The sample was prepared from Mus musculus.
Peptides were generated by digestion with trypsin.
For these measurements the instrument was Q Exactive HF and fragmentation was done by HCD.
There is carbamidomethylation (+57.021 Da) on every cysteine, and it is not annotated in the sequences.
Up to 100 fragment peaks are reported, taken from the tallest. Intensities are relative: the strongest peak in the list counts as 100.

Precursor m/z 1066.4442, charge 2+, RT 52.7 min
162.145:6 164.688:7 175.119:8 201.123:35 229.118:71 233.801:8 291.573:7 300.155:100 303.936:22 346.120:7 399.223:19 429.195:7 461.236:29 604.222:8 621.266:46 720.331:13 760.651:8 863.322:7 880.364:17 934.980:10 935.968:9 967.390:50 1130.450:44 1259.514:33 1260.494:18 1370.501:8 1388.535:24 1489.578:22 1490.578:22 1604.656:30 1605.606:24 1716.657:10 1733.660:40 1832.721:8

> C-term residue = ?
Lysine (K)

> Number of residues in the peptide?
Number of residues: 18.

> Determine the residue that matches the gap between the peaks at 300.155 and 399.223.
With a residue mass of 99.068, valine (V) matches the gap of 99.068.

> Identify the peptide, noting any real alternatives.
1. DLAVEDTEEYSCVCGQEK: very high

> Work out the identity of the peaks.
201.123 [a_2], 229.118 [b_2], 300.155 [b_3], 399.223 [b_4], 461.236 [y_4], 621.266 [y_5], 720.331 [y_6], 863.322 [y_7-NH3], 880.364 [y_7], 967.390 [y_8], 1130.450 [y_9], 1259.514 [y_10], 1388.535 [y_11], 1489.578 [y_12], 1490.578 [y_12 13C], 1716.657 [y_14-NH3], 1733.660 [y_14], 1832.721 [y_15]

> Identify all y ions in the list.
y4, y5, y6, y7, y8, y9, y10, y11, y12, y14 and y15.

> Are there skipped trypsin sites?
No, none.

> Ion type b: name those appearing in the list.
b2, b3 and b4.